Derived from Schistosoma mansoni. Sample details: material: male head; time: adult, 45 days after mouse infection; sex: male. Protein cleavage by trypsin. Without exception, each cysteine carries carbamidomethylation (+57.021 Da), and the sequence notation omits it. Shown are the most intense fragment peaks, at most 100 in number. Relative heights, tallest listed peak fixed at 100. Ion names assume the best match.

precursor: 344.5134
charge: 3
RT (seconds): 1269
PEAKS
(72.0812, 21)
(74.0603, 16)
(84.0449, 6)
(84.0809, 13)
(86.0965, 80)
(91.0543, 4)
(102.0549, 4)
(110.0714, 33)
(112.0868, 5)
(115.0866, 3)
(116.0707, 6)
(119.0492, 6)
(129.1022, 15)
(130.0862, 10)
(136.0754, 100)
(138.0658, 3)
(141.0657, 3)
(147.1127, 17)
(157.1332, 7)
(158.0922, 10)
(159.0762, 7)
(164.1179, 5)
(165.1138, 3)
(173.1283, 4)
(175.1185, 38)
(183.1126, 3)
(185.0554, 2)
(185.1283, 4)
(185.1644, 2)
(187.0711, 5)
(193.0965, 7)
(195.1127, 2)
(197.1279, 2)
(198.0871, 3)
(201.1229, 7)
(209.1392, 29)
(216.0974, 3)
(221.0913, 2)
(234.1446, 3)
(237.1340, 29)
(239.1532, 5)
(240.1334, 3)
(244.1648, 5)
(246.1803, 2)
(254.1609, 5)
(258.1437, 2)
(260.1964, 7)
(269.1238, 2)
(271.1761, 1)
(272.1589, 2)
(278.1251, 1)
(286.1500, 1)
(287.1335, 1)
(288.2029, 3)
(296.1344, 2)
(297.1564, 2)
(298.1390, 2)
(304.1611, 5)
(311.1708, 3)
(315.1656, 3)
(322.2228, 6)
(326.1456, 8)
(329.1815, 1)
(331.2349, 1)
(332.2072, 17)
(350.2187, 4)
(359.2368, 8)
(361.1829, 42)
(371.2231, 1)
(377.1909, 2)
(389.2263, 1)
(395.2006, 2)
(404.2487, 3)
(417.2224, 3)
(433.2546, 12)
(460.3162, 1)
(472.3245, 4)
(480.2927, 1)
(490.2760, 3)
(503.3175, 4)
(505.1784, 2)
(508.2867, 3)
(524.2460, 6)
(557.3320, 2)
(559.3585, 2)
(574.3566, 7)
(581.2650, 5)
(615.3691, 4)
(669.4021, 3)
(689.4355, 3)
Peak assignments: y1 175.12, y2 304.16, y3 361.18, y4 524.25, y5 581.27, b2 237.13, b3 350.22, b5 508.29, y1-NH3 158.09, y2-H2O 286.15, y2-NH3 287.13, b3-H2O 332.21, b4-H2O 433.25, b5-H2O 490.28, a2 209.14, a3 322.22, a5 480.29, int(TG-H2O) 141.07, int(TG) 159.08, int(GE) 187.07, int(GY-CO) 193.10, int(GY) 221.09, int(LTG) 272.16, imm(V) 72.08, imm(T) 74.06, imm(E-H2O) 84.04, imm(L/I) 86.10, imm(E) 102.05, imm(H) 110.07, imm(R-NH3) 112.09, imm(Y) 136.08
Candidate: HVLTGYGER
Match probability: 0.99
Elemental formula: C45H70N14O14 | Theoretical neutral mass: 1030.5196 Da | Matched intensity: 68% | Bonds covered: 7 of 8 | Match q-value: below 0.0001 | Neutral mass: 1030.518 Da